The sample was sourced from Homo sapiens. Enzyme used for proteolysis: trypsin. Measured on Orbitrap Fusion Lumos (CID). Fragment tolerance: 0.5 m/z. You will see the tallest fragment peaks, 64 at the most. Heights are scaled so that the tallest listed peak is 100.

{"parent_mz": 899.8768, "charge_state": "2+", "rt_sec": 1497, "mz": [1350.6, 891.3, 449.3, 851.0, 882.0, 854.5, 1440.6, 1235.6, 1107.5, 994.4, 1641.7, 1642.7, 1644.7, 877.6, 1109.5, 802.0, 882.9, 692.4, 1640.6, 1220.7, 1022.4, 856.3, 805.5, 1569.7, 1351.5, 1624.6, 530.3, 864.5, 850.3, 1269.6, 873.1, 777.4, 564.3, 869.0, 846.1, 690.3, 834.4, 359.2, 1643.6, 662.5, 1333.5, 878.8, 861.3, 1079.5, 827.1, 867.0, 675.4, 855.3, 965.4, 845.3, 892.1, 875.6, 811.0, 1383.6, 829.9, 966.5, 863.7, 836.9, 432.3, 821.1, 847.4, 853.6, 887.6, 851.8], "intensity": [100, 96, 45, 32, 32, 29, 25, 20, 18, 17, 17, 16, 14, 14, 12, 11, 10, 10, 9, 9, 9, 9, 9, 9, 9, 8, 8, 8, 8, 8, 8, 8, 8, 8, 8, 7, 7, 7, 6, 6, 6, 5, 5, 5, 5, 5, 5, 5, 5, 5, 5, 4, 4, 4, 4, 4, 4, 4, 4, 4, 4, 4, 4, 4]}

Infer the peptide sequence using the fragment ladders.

Precursor neutral mass is 1797.739 Da (m/z 899.8768, charge state 2+).

y ladder from the C-terminus, baseline water + proton = 19.018:
y? 449.3: +430.3 = unidentified residues
y? 564.3: +115.0 = D
y? 805.5: +241.2 = a mass that would fit L/I + Q
y? 965.4: +159.9 = C(+57.02)
y? 1022.4: +57.0 = G
y? 1109.5: +87.1 = S
y? 1269.6: +160.1 = C(+57.02)
y? 1383.6: +114.0 = N
y? 1440.6: +57.0 = G
What remains between the final y ion and the whole peptide (MH+)? 358.1 = E with the terminal +229.16

b series read N-terminus first; origin at a proton (1.007):
b1 359.2: +358.2 = E with the terminal +229.16
b3 530.3: +171.1 = a mass that would fit G + N
b4 690.3: +160.0 = C(+57.02)
b5 777.4: +87.1 = S
b6 834.4: +57.0 = G
b7 994.4: +160.0 = C(+57.02)
b8 1107.5: +113.1 = L/I
b9 1235.6: +128.1 = Q
b10 1350.6: +115.0 = D
b12 1624.6: +274.0 = a mass that would fit C(+57.02) + N, or H + H
Spacing between the final b ion and MH+ minus water: 156.1 = R

These steps get as far as [TMT6plex]-EGNC[Carbamidomethyl]SGC[Carbamidomethyl]LQD<274.0>R, leaving the gaps open. Any L could be I.

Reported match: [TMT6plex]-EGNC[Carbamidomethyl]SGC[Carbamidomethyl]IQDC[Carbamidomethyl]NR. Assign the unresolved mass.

The gap of 274.0 is C[Carbamidomethyl]N, calculated 274.074.
Total: 1797.740 Da calculated, 1797.739 Da from the precursor.

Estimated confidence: high
Labelled peaks: [(359.2, "b1"), (432.3, "y3-NH3"), (449.3, "y3"), (530.3, "b3"), (564.3, "y4"), (662.5, "a4"), (675.4, "y5-NH3"), (690.3, "b4"), (692.4, "y5 or y11^2"), (777.4, "b5"), (805.5, "y6"), (834.4, "b6"), (891.3, "precursor-H2O^2"), (965.4, "y7"), (994.4, "b7"), (1022.4, "y8"), (1079.5, "a8"), (1107.5, "b8"), (1109.5, "y9"), (1235.6, "b9"), (1269.6, "y10"), (1333.5, "b10-NH3"), (1350.6, "b10"), (1351.5, "b10 13C"), (1383.6, "y11"), (1440.6, "y12"), (1624.6, "b12")]